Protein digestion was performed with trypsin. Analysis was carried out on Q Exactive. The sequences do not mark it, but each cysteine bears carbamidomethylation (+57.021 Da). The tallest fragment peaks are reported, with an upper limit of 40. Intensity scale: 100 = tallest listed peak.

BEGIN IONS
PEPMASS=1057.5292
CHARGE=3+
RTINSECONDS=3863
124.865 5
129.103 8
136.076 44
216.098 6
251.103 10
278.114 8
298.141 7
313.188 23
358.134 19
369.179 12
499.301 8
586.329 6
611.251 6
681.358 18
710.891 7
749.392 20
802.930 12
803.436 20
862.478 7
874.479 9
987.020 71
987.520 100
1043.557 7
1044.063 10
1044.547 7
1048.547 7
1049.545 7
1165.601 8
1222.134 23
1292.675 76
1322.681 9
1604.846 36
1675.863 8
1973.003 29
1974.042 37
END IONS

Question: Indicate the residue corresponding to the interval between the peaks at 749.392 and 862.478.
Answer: The gap comes to 113.086. The residue that fits is leucine or isoleucine (L/I), residue mass 113.084.

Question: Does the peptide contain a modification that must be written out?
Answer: No.

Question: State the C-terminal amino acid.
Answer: R = arginine.

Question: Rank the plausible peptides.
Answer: YSYNTVNNEIPEAAPSKPFWLYSPQVR
Chance of being right: 0.99

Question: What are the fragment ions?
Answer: [(499.301, "y4"), (586.329, "y5"), (749.392, "y6"), (862.478, "y7"), (1048.547, "y8"), (1292.675, "y10"), (710.891, "y11++"), (1604.846, "y13"), (802.930, "y13++"), (1675.863, "y14"), (1973.003, "y17"), (987.020, "y17++"), (1043.557, "y18++"), (1222.134, "y21++"), (251.103, "b2"), (611.251, "b5-H2O"), (216.098, "internal NT"), (278.114, "internal YN"), (298.141, "internal PEA"), (313.188, "internal PSK"), (358.134, "internal NNE"), (369.179, "internal PEAA"), (136.076, "imm. Y"), (803.436, "y13++ 13C"), (987.520, "y17++ 13C"), (1044.063, "y18++ 13C"), (1049.545, "y8 13C")]

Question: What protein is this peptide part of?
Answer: ABC transporter, permease protein (BruAb1_0007, Q57G04), residues 113 to 139.

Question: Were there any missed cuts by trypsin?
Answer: Count: 0.